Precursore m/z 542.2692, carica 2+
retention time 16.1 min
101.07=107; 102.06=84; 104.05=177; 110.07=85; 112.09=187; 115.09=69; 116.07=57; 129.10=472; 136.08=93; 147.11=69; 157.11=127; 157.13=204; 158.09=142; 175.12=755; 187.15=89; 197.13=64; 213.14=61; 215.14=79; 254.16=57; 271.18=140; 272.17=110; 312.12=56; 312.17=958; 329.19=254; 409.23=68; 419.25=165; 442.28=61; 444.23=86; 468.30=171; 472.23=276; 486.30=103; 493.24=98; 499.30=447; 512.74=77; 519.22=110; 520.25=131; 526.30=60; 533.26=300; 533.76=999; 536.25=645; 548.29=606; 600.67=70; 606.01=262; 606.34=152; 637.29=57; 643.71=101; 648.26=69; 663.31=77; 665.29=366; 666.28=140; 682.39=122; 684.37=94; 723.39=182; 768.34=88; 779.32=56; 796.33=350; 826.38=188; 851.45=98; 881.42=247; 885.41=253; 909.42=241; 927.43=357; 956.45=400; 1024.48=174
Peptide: RTYDEMLR
Confidence: secure, 99%
Elemental formula: C45H74N14O15S | Monoisotopic mass: 1082.5179 Da | Explained intensity: 50% | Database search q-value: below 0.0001 | Precursor neutral mass: 1082.524 Da | Order taken from the database: none
Fragment annotation: immonium E = 102.06; immonium M = 104.05; immonium R-NH3 = 112.09; immonium Y = 136.08; y(1)-H2O = 157.11; y(1)-NH3 = 158.09; y(1) = 175.12; y(2)-NH3 = 271.18; y(3) = 419.25; b(4)-NH3 = 519.22; parent-H2O 2+ = 533.26; parent-NH3 2+ = 533.76; b(4) = 536.25; y(4) = 548.29; a(5) = 637.29; b(5)-NH3 = 648.26; y(5) = 663.31; b(5) = 665.29; a(6) = 768.34; b(6) = 796.33; y(6) = 826.38; a(7) = 881.42; b(7) = 909.42; y(7) = 927.43

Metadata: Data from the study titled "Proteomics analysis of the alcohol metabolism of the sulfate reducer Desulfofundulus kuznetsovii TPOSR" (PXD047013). The sample derives from Desulfofundulus sp. TPOSR. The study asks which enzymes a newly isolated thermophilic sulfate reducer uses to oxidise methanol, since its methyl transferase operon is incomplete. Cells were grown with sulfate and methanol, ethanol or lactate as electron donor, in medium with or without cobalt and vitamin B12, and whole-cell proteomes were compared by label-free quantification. The sample: strain: TPOSR (DSM 110707); genome: GCF_011393055.1; material: cells; treatment: lactate (20 mM) as electron donor; time: mid-exponential phase. Digestion enzyme: trypsin. Mass spectrometer: Orbitrap Exploris 480. Fragmentation method: HCD.